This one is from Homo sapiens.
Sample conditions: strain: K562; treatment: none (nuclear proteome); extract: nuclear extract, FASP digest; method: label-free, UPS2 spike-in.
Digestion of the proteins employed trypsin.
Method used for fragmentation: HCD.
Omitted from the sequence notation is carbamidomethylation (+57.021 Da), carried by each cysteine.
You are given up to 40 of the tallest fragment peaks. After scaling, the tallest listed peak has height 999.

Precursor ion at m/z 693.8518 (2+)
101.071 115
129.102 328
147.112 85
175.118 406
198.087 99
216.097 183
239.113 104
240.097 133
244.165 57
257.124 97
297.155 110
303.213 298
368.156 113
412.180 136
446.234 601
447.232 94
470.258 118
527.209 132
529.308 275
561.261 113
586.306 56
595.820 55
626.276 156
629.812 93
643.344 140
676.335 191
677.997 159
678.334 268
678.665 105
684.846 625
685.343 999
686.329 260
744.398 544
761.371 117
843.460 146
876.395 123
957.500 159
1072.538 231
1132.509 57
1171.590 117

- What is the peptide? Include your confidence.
  QSVDNVTNPEKR
Estimated confidence: 99%
Not ruled out: n/a

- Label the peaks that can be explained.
  101.071: a1; 175.118: y1; 198.087: b2-H2O; 216.097: b2; 297.155: b3-H2O; 303.213: y2; 412.180: b4-H2O; 470.258: y8-H2O 2+; 527.209: b5-NH3; 529.308: y4; 586.306: y10 2+; 626.276: b6-NH3; 629.812: y11 2+; 643.344: y5; 684.846: prec-H2O 2+; 685.343: prec-NH3 2+; 744.398: y6; 843.460: y7; 957.500: y8; 1072.538: y9; 1171.590: y10

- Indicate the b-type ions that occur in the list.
  b2.